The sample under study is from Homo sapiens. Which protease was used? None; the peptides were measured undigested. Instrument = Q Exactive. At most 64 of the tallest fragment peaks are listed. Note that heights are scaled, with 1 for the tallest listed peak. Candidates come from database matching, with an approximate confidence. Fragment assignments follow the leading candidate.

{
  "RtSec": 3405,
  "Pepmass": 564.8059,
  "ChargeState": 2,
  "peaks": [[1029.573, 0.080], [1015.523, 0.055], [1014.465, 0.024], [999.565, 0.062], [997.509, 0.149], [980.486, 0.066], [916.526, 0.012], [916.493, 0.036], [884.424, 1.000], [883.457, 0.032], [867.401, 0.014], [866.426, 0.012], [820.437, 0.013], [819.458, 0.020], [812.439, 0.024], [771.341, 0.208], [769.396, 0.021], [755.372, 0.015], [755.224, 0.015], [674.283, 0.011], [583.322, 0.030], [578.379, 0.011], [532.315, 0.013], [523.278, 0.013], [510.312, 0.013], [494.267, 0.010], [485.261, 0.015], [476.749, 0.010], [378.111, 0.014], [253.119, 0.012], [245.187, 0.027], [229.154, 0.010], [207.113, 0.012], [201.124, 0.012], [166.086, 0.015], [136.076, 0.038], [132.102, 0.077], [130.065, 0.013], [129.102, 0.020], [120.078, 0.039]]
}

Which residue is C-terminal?
L/I = leucine or isoleucine.

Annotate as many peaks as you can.
b7 = 884.424; internal PRSEWD = 771.341; b8 = 997.509; y1 = 132.102; b8-NH3 = 980.486; y8 = 1015.523; b5 = 583.322; y2 = 245.187; b6 = 769.396; b7-NH3 = 867.401; b7-H2O = 866.426

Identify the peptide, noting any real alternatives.
IPRSEWDIL (99%)

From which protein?
S-adenosylmethionine decarboxylase proenzyme (AMD1, P17707), residues 35 to 43.